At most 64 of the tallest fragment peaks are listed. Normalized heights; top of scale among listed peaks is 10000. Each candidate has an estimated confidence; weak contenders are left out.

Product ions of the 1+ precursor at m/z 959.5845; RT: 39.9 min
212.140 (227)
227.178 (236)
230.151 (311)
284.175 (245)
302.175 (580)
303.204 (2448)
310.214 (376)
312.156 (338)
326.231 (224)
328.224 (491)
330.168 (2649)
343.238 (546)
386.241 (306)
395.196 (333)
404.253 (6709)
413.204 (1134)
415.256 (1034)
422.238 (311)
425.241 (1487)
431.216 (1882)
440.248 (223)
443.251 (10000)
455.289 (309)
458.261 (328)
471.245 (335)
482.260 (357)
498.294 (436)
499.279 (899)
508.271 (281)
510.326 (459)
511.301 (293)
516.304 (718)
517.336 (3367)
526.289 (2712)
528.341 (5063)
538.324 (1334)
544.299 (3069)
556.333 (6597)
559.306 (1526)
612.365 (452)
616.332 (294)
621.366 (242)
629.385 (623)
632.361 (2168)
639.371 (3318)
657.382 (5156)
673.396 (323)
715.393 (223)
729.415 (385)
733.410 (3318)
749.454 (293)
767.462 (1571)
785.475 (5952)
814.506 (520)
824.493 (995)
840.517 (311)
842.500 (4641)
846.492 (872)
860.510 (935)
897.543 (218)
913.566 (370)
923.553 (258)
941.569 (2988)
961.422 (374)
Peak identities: 303.204 -> y3 +KGV, 404.253 -> y4 +T, 517.336 -> y5 +I, 632.361 -> y6 +D, 733.410 -> y7 +T, 846.492 -> y8 +L, 227.178 -> b2 +IL, 328.224 -> b3 +T, 443.251 -> b4 +D, 556.333 -> b5 +I, 657.382 -> b6 +T, 785.475 -> b7 +K, 842.500 -> b8 +G, 386.241 -> y4-H2O, 715.393 -> y7-H2O, 425.241 -> b4-H2O, 538.324 -> b5-H2O, 639.371 -> b6-H2O, 767.462 -> b7-H2O, 824.493 -> b8-H2O, 415.256 -> a4, 528.341 -> a5, 629.385 -> a6, 814.506 -> a8, 941.569 -> precursor-H2O, 212.140 -> int(TK-H2O), 230.151 -> int(TK), 312.156 -> int(LTD-H2O), 330.168 -> int(LTD), 343.238 -> int(ITK), 431.216 -> int(TDIT), 458.261 -> int(DITK)
Proposed peptide: ILTDITKGV (0.99)
Modified residues: none
Molecular formula: C43H78N10O14
Calculated mass: 958.5699 Da
Error: +7.6 ppm
Explained intensity: 80%
Bond coverage: 8 of 8
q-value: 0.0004
From protein: Elongation factor 2 (EEF2, P13639)
Protein positions: 661-669
Taxon: Homo sapiens
Precursor neutral mass: 958.577 Da
Stretches of unproven order: none

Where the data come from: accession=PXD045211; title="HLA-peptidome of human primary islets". Origin (species): Homo sapiens. Sample conditions: material: pancreatic islets; clinical group: non-diabetic donor; treatment: none (untreated); extract: HLA class I-bound peptides (W6/32 immunoprecipitation). Proteolytic digestion was not part of the sample preparation. The experiment used timsTOF SCP as its mass spectrometer.